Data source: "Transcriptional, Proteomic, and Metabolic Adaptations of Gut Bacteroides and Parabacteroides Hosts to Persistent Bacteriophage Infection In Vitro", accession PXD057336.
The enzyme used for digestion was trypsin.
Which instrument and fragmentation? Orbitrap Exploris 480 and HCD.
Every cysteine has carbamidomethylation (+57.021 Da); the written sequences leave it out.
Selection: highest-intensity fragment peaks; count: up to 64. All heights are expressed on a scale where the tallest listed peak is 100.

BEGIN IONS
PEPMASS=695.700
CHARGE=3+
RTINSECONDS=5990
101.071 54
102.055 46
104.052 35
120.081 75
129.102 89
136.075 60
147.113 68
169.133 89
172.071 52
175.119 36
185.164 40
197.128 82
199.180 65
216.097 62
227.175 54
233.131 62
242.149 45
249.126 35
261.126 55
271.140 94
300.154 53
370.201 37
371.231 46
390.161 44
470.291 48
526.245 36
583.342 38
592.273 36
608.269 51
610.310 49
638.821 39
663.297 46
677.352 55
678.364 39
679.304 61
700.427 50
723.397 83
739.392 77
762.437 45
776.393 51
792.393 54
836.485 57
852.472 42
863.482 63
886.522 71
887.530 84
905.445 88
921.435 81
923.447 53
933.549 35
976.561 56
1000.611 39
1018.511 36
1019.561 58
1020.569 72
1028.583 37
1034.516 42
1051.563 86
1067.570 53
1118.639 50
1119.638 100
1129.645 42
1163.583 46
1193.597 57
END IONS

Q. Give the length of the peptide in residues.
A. A total of 18 residues.

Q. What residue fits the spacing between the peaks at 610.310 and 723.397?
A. The distance between the peaks is 113.087, which fits the residue mass of leucine or isoleucine (L/I), 113.084.

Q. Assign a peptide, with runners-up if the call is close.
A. RPMPQLISQIELAAM[Oxidation]QDK
Assignment confidence: 99%

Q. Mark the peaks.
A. 147.113 = y1 | 608.269 = y5 | 679.304 = y6 | 792.393 = y7 | 921.435 = y8 | 1034.516 = y9 | 610.310 = b5 | 723.397 = b6 | 836.485 = b7 | 1051.563 = b9 | 129.102 = y1-H2O | 101.071 = imm(Q) | 102.055 = imm(E) | 104.052 = imm(M)

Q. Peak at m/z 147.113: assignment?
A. For m/z 147.113, the assignment is y1: the last residue (K), charge 1+.

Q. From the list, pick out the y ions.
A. y1, y5, y6, y7, y8 and y9.

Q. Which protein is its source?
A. Outer membrane protein 40 (BILFYP9_04713, A0A6N2XH42, Bacteroides intestinalis), residues 237 to 254 (shared; other genes: 4).